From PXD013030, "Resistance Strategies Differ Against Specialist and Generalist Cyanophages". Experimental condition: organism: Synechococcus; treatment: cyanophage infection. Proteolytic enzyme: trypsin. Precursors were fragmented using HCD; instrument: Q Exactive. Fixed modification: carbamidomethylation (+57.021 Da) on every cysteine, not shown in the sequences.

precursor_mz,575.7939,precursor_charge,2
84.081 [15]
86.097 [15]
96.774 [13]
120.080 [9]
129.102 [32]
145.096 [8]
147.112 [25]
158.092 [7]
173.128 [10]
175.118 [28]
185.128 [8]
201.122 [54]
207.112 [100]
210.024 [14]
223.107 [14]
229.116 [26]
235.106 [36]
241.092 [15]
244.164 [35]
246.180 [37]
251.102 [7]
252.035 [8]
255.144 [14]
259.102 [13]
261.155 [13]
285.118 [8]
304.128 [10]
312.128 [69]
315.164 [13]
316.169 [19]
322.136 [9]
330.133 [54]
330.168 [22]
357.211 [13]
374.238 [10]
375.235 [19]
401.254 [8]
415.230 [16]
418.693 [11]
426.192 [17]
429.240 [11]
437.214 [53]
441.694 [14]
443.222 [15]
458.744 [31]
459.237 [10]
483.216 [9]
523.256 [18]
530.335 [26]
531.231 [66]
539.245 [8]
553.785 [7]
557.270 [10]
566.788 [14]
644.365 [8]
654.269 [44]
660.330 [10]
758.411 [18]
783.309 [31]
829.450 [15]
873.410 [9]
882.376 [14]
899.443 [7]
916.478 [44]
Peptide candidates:
* SFSANNASKPK (confidence 0.99)
Mass error: -4.0 ppm
Matched intensity: 32%
Residues the ladder does not order: S1-F2, N6-K9
Labelled peaks: {"207.11": "a(2)", "916.48": "y(9)", "235.11": "b(2)", "244.16": "y(2)", "129.10": "y(1)-H2O", "458.74": "y(9)++", "147.11": "y(1)", "758.41": "y(7)", "415.23": "y(8)++", "84.08": "Imm-K-NH3", "829.45": "y(8)", "566.79": "parent-H2O++", "304.13": "b(3)-H2O", "322.14": "b(3)", "120.08": "Imm-F", "644.37": "y(6)", "899.44": "y(9)-NH3"}